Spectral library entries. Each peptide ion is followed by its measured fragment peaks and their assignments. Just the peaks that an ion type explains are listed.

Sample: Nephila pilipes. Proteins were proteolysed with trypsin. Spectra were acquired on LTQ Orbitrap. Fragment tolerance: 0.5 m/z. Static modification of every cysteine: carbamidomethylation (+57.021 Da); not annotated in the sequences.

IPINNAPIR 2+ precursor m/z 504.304
211.23 20 b2
385.37 77 y3
456.28 59 y4
552.31 22 b5
570.35 60 y5
684.41 201 y6
797.46 205 y7
894.45 999 y8
Confidence: almost certain